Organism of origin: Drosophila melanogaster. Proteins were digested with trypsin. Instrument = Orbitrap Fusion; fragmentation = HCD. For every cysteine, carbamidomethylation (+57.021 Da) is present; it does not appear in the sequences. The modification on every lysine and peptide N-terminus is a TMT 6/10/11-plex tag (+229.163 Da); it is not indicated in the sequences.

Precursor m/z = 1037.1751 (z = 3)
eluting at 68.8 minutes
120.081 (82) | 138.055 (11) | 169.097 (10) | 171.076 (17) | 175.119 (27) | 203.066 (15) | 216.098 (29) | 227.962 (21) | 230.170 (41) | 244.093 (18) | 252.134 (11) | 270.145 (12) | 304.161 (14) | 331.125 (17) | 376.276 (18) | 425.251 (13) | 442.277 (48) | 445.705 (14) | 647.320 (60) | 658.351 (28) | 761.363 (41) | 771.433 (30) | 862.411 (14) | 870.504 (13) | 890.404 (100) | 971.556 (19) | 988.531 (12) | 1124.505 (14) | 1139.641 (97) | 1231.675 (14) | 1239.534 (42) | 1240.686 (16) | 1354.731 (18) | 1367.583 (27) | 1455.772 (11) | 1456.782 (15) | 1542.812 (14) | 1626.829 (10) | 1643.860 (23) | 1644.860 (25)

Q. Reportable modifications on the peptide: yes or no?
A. No modifications to list.

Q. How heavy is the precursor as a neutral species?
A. 3108.503 Da, calculated as (m/z − 1.00728) × 3.

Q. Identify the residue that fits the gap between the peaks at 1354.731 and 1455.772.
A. Observed 101.041, residue mass 101.048, matched to threonine (T).

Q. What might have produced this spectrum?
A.
- SNTDNEFSDQVTSTNTPATVLSEGPIR (99%)

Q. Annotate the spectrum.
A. 175.119 [y1], 442.277 [y4], 658.351 [y6], 771.433 [y7], 870.504 [y8], 971.556 [y9], 1139.641 [y11], 1240.686 [y12], 1354.731 [y13], 1455.772 [y14], 1542.812 [y15], 1643.860 [y16], 647.320 [b4], 761.363 [b5], 890.404 [b6], 1124.505 [b8], 1239.534 [b9], 1367.583 [b10], 425.251 [y4-NH3], 1626.829 [y16-NH3], 862.411 [a6], 169.097 [internal-PA], 203.066 [internal-SD], 216.098 [internal-NT], 244.093 [internal-NE], 252.134 [internal-TPA-H2O], 270.145 [internal-TPA], 331.125 [internal-NTD], 120.081 [immonium F], 230.170 [whole tag], 1456.782 [y14 iso1], 1644.860 [y16 iso1]

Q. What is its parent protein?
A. Eukaryotic translation initiation factor 4G1, isoform B (eIF4G1, A8DZ29), residues 499 to 525.

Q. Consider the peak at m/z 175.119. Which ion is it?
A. At m/z 175.119: y1, corresponding to the last residue (R), charge 1+.

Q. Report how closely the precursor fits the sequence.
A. m/z calculated: 1037.1756. Resulting error: -0.5 ppm.

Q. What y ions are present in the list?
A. y1, y4, y6, y7, y8, y9, y11, y12, y13, y14, y15 and y16.